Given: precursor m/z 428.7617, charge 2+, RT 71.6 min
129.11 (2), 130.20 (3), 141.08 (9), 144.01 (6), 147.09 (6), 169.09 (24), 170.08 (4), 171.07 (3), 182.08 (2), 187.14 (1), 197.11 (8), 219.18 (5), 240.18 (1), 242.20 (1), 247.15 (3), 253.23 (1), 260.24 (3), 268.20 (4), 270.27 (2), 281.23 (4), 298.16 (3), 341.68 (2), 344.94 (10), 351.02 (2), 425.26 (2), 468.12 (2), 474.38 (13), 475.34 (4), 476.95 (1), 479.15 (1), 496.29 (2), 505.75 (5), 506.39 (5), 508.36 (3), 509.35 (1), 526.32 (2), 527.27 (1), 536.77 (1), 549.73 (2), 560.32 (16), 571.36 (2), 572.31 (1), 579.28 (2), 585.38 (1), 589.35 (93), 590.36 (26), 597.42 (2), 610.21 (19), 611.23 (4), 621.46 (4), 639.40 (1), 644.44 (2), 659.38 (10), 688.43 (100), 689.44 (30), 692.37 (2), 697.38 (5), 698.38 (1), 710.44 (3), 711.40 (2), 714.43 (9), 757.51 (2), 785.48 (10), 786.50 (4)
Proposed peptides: {"APVDITIK": "99%"}
Mods: none
Chemical formula: C39H69N9O12
Precursor error: +2.7 ppm
Bonds covered: 7 of 7
From protein: Phenylalanine--tRNA ligase beta subunit (pheT, Q6MMJ1)
Species: Bdellovibrio bacteriovorus
Precursor neutral mass: 855.509 Da
Annotated peaks:
688.43,y6+
589.35,y5+
689.44,y6+ isotope
590.36,y5+ isotope
169.09,b2+
474.38,y4+
785.48,y7+
344.94,y6++
141.08,a2+
147.09,y1+
475.34,y4+ isotope
268.20,b3+
786.50,y7+ isotope
260.24,y2+
710.44,b7+
129.11,y1-H2O+
597.42,b6+
692.37,b7-H2O+
496.29,b5+
711.40,b7+ isotope

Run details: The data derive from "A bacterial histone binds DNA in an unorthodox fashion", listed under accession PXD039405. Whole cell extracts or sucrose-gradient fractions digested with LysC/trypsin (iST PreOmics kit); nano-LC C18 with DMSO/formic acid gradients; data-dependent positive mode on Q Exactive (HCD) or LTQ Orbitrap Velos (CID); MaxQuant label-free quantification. Conditions of this sample: organism: Bdellovibrio bacteriovorus; material: cells; extract: sucrose gradient top fraction (soluble cytosolic proteins); method: LTQ Orbitrap Velos, CID, 120 min stepped gradient. Proteins were proteolysed with trypsin. The fragments were produced by CID. Expect fragment mass errors of up to 0.5 m/z.